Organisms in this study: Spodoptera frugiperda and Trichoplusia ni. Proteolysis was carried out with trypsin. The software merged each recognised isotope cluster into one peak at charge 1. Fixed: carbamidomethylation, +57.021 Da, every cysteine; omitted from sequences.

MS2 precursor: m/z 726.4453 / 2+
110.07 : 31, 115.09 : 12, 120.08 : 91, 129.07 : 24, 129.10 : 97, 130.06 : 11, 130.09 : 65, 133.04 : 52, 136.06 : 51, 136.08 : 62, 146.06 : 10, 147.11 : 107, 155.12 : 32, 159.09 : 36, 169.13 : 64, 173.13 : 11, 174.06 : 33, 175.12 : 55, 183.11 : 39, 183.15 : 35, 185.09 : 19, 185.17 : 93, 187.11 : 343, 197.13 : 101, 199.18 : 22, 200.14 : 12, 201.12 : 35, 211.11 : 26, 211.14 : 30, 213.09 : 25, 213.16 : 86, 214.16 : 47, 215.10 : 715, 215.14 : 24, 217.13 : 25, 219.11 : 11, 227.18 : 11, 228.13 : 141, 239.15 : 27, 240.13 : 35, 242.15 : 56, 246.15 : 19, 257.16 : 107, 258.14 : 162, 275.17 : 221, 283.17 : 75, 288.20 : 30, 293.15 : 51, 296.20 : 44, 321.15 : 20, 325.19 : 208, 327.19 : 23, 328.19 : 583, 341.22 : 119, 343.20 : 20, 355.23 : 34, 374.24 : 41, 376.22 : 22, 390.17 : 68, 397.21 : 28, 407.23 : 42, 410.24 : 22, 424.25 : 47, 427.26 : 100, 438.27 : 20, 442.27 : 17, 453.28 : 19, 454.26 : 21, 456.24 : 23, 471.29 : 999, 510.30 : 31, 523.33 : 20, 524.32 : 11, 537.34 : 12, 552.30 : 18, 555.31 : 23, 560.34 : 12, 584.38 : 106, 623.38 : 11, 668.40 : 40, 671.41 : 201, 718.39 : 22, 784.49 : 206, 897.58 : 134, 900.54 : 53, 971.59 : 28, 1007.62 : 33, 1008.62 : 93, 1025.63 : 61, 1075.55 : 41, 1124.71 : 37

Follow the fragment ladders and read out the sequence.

The precursor appears at m/z 726.4453 with charge 2+; its neutral mass is 1450.876 Da.

y series, read from the C-terminus, beginning at water plus a proton (19.018):
y1 147.11: +128.09 = K
y2 275.17: +128.06 = Q
y3 374.24: +99.07 = V
y4 471.29: +97.05 = P
y5 584.38: +113.09 = L/I
y6 671.41: +87.03 = S
y7 784.49: +113.08 = L/I
y8 897.58: +113.09 = L/I
y9 1025.63: +128.05 = Q
y10 1124.71: +99.08 = V
Intact peptide (MH+) less the final y ion: 327.17 = an open gap

b series read N-terminus first; origin at a proton (1.007):
b2 215.10: +214.09 = possibly D + V
b3 328.19: +113.09 = L/I
b4 427.26: +99.07 = V
b5 555.31: +128.05 = Q
b6 668.40: +113.09 = L/I

Reading, N- to C-terminus: <gap 214.09>LVQLLSLPVQK (unresolved stretches are given as masses). Mass does not tell L from I, so L stands for either.

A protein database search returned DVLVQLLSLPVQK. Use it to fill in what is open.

The gap of 214.09 is DV, calculated 214.095.
Peptide mass: 1450.876 Da (calculated).

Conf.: 0.99
Fragment matches: 147.11 [y1] | 275.17 [y2] | 374.24 [y3] | 471.29 [y4] | 584.38 [y5] | 671.41 [y6] | 784.49 [y7] | 897.58 [y8] | 1025.63 [y9] | 1124.71 [y10] | 215.10 [b2] | 328.19 [b3] | 427.26 [b4] | 555.31 [b5] | 668.40 [b6] | 129.10 [y1-H2O] | 130.09 [y1-NH3] | 257.16 [y2-H2O] | 258.14 [y2-NH3] | 453.28 [y4-H2O] | 454.26 [y4-NH3] | 1007.62 [y9-H2O] | 1008.62 [y9-NH3] | 187.11 [a2] | 169.13 [internal PV-CO] | 173.13 [internal LS-CO] | 183.11 [internal LS-H2O] | 183.15 [internal LP-CO] | 185.17 [internal VL-CO] | 197.13 [internal PV] | 199.18 [internal LL-CO] | 200.14 [internal VQ-CO] | 201.12 [internal LS] | 211.14 [internal LP] | 213.16 [internal VL] | 214.16 [internal QL-CO] | 227.18 [internal LL] | 228.13 [internal VQ] | 242.15 [internal QL] | 325.19 [internal PVQ] | 341.22 [internal LVQ] | 355.23 [internal QLL] | 438.27 [internal LPVQ]